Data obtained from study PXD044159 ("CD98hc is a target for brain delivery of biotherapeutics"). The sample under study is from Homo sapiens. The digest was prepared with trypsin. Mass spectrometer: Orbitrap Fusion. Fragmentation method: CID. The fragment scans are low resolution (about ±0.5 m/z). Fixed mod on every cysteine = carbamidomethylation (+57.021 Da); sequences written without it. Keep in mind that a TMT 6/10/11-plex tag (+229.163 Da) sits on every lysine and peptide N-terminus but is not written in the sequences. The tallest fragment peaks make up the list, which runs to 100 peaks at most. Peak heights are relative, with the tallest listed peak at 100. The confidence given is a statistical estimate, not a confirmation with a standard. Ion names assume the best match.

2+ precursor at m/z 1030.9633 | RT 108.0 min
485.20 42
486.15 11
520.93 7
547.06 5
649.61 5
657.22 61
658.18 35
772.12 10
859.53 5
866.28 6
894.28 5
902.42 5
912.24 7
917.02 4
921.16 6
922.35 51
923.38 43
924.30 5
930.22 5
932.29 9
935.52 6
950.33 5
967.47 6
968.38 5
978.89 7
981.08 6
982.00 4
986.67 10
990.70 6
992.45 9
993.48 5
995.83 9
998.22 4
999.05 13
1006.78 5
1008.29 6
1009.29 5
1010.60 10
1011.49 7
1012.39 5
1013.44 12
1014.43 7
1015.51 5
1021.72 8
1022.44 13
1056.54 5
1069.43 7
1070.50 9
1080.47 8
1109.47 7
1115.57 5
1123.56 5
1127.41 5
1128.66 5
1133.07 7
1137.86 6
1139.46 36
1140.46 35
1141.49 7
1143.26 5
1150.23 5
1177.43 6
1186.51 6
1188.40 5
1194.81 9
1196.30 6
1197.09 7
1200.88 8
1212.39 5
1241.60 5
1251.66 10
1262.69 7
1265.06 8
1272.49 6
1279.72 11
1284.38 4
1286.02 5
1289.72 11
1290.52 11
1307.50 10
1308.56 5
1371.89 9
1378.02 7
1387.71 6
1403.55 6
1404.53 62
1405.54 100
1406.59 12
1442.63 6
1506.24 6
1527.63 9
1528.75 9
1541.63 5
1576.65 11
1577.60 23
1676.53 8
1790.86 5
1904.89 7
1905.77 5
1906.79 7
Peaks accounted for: 485.20 = y3, 486.15 = y3+i, 657.22 = y5, 772.12 = y6, 922.35 = b8, 935.52 = y7, 992.45 = y8, 993.48 = y8+i, 1069.43 = b9, 1139.46 = y9, 1289.72 = b11, 1290.52 = b11+i, 1404.53 = b12, 1576.65 = b14
Sequences that fit:
* GVSGGGYDFGYDGDFYR (0.80)
* anything else (0.20)
Observed mass: 2059.912 Da